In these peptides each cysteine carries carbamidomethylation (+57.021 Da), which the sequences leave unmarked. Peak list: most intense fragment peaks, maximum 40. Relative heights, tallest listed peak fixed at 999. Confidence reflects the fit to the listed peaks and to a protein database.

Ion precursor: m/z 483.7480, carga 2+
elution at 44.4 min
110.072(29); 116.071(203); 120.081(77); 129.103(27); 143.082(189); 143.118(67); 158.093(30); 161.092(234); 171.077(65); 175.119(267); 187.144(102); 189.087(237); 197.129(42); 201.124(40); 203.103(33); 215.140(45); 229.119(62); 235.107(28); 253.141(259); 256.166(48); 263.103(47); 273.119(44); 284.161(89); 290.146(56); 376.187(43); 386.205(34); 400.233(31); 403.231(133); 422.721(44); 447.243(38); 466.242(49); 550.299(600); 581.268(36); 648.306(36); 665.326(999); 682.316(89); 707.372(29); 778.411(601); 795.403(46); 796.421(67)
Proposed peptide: STIDFLDR (very strong, 99%)
Monoisotopic mass: 965.4818 Da; Error: -0.4 ppm; Share of listed intensity explained: 75%; Bond coverage: 6 of 7; Organism: Homo sapiens; Observed mass: 965.481 Da; Order taken from the database: S1-T2
Assignments: 175.119 y1; 290.146 y2; 403.231 y3; 550.299 y4; 665.326 y5; 778.411 y6; 189.087 b2; 158.093 y1-NH3; 273.119 y2-NH3; 386.205 y3-NH3; 648.306 y5-NH3; 171.077 b2-H2O; 284.161 b3-H2O; 161.092 a2; 187.144 internal-TI-CO; 197.129 internal-TI-H2O; 201.124 internal-ID-CO; 215.140 internal-TI; 229.119 internal-ID; 235.107 internal-DF-CO; 263.103 internal-DF; 376.187 internal-IDF; 120.081 imm F

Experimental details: Sample origin: Homo sapiens. Ions fragmented via HCD.